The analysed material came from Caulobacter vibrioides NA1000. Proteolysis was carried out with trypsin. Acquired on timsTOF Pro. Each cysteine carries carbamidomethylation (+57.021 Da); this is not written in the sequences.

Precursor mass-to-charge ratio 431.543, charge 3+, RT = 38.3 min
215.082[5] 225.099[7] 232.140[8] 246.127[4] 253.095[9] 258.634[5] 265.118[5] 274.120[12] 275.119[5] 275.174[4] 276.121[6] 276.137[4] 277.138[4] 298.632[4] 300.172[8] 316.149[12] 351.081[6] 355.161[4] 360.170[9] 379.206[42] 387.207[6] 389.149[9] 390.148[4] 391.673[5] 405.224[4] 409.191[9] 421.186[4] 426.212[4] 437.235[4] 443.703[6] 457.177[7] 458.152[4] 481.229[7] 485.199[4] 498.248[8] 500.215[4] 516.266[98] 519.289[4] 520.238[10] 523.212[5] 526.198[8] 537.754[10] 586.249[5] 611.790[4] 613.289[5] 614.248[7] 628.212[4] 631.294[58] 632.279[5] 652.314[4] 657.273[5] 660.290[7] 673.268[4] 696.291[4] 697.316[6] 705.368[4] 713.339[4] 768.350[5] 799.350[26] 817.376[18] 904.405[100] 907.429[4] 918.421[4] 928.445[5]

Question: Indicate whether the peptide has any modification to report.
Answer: The answer is no.

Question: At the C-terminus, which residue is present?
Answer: Arginine [R].

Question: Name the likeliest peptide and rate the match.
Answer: AFGLSWDHFGR
Certainty: very high

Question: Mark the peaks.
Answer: y2 = 232.140, y3 = 379.206, y4 = 516.266, y4²⁺ = 258.634, y5 = 631.294, y5²⁺ = 316.149, y6 = 817.376, y6²⁺ = 409.191, y7 = 904.405, y9²⁺ = 537.754, b3 = 276.137, y5-H2O = 613.289, y6-H2O = 799.350, y7-H2O²⁺ = 443.703, int DH-CO = 225.099, int DH = 253.095, int SW = 274.120